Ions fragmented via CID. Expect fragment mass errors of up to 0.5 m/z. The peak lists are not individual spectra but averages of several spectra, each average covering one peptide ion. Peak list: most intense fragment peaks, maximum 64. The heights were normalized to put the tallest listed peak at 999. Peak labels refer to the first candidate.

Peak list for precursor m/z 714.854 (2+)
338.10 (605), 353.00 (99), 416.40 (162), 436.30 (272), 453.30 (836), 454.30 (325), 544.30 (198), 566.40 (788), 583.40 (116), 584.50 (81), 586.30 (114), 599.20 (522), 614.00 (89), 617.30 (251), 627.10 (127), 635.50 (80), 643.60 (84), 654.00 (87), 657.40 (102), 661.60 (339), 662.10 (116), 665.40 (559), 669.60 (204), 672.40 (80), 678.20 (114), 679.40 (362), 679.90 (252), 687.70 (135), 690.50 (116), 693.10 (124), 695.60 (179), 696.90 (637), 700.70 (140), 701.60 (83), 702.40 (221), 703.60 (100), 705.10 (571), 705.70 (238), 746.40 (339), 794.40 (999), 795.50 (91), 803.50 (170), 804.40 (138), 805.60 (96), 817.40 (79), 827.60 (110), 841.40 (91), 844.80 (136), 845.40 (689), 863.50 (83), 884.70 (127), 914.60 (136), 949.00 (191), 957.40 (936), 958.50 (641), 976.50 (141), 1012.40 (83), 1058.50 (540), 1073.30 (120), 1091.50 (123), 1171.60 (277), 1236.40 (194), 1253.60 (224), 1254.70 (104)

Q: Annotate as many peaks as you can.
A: 338.10 [y2] | 453.30 [y3] | 566.40 [y4] | 665.40 [y5] | 794.40 [y6] | 957.40 [y7] | 1058.50 [y8] | 1171.60 [y9] | 586.30 [y9²⁺] | 635.50 [b5] | 863.50 [b7] | 976.50 [b8] | 1091.50 [b9] | 617.30 [b5-H2O] | 746.40 [b6-H2O] | 845.40 [b7-H2O] | 705.70 [parent-H2O²⁺] | 454.30 [y3+i] | 795.50 [y6+i] | 958.50 [y7+i]

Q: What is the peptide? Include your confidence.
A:
- EQLTYEVLDYR	high, 99%

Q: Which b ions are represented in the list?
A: b5, b7, b8 and b9.

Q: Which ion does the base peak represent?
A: The m/z 794.40 peak is y6, meaning the last 6 residues (EVLDYR), charge 1+.